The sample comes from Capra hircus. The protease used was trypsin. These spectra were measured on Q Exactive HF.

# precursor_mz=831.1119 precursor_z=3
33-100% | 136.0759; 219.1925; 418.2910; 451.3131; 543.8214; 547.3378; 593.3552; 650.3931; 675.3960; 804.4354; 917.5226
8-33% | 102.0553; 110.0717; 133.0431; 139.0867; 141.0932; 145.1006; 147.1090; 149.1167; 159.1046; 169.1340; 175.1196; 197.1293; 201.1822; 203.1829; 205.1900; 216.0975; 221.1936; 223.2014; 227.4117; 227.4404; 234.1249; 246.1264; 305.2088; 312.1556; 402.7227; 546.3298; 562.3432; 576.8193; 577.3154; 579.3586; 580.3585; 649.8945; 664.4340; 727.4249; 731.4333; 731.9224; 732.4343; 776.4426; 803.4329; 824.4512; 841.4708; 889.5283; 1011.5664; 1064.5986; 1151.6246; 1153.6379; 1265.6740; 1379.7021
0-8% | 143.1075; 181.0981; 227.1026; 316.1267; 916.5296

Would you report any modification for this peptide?
Yes, this peptide carries an iTRAQ 8-plex tag on the N-terminus and an iTRAQ 8-plex tag on K17.

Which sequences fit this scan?
[iTRAQ8plex]-LEQELFSGGNTGINFEK[iTRAQ8plex] - 0.99

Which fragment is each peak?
{"b4": 804.4354, "b5": 917.5226, "y1": 451.3131, "b1": 418.2910, "b3": 675.3960, "b2": 547.3378, "b6": 1064.5986, "y4": 841.4708, "y2": 580.3585, "y3": 727.4249, "tag ion": 305.2088, "imm E": 102.0553, "a4": 776.4426, "b7": 1151.6246, "y2-H2O": 562.3432, "y6": 1011.5664, "a5": 889.5283, "y4-NH3": 824.4512, "b10": 1379.7021, "b9": 1265.6740, "SGGN internal": 316.1267}

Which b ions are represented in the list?
b1, b2, b3, b4, b5, b6, b7, b9 and b10.